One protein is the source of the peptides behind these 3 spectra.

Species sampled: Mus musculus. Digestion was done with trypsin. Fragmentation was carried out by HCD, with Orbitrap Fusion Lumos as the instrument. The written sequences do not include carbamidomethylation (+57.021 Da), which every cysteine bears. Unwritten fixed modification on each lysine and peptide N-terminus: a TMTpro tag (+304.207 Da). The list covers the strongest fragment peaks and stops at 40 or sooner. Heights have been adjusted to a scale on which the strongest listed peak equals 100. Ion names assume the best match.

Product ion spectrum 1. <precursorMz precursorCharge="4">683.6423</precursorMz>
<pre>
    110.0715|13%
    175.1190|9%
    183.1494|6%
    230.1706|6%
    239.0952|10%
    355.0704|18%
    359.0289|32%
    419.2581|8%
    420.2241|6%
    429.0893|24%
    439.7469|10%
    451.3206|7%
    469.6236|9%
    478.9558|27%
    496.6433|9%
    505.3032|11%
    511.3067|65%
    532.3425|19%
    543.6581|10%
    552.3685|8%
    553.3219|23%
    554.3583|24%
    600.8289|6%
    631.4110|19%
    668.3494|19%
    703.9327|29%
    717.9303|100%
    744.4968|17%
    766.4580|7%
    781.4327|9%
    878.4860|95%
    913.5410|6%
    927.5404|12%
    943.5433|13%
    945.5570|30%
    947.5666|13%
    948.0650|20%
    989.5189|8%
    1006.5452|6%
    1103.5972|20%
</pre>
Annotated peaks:
  175.1190 y1
  553.3219 y4
  668.3494 y5
  781.4327 y6
  878.4860 y7
  439.7469 y7(2+)
  1006.5452 y8
  1103.5972 y9
  600.8289 y10(2+)
  419.2581 b1
  532.3425 b2
  631.4110 b3
  744.4968 b4
  717.9303 b11(2+)
  478.9558 b11(3+)
  766.4580 b12(2+)
  511.3067 b12(3+)
  543.6581 b13(3+)
  927.5404 b15(2+)
  989.5189 y8-NH3
  420.2241 internal-PPPQ
  110.0715 imm H
Sequence: NLVLHTARPGAPPPQPLDLQHR
Est. probability: 99%

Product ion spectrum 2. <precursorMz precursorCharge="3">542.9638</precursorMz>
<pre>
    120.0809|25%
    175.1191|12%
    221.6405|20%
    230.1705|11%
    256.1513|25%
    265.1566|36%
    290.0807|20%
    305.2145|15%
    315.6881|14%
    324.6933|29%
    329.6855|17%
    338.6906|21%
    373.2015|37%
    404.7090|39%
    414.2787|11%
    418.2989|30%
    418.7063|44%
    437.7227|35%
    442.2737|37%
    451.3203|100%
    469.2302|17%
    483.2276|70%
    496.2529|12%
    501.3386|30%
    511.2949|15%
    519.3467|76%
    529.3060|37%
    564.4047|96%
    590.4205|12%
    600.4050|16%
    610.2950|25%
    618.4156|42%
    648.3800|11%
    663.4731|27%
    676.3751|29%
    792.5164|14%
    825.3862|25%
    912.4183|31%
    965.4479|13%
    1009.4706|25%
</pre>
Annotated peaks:
  175.1191 y1
  496.2529 y4
  610.2950 y5
  825.3862 y7
  912.4183 y8
  1009.4706 y9
  418.2989 b1
  519.3467 b2
  618.4156 b3
  501.3386 b2-H2O
  600.4050 b3-H2O
  590.4205 a3
  120.0809 imm F
  305.2145 whole tag
Sequence: LTVPSSQNSSFR
Est. probability: 99%
Likely also present: HSFCEVLK (3+, m/z 543.31): y1 451.3203, b2 529.3060, y2 564.4047, y3 663.4731, b3 676.3751, y4 792.5164, b5 965.4479

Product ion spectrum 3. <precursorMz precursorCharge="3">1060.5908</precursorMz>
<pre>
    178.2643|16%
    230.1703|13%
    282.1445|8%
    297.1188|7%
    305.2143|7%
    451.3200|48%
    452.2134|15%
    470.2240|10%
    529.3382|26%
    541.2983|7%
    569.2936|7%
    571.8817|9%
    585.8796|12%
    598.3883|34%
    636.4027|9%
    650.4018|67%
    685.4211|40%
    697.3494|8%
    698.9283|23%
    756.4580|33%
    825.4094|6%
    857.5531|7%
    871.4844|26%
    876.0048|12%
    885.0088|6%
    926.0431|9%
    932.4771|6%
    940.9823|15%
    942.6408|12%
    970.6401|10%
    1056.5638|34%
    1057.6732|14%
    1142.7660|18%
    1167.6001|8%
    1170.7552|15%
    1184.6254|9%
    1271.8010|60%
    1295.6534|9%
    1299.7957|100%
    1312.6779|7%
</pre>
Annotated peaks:
  451.3200 y1
  598.3883 y2
  685.4211 y3
  756.4580 y4
  871.4844 y5
  1056.5638 y7
  1184.6254 y8
  1312.6779 y9
  940.9823 y15(2+)
  857.5531 b5
  970.6401 b6
  1057.6732 b7
  529.3382 b7(2+)
  1170.7552 b8
  585.8796 b8(2+)
  1299.7957 b9
  650.4018 b9(2+)
  698.9283 b10(2+)
  885.0088 b14(2+)
  1167.6001 y8-NH3
  1295.6534 y9-NH3
  932.4771 y15-NH3(2+)
  876.0048 b14-H2O(2+)
  942.6408 a6
  1142.7660 a8
  1271.8010 a9
  282.1445 internal-PPS
  470.2240 internal-PPSST
  569.2936 internal-PPSSTV
  305.2143 whole tag
Sequence: LRSPVISIEPPSSTVQQGQDASFK
Est. probability: 99%

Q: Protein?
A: Basement membrane-specific heparan sulfate proteoglycan core protein (Hspg2, Q05793).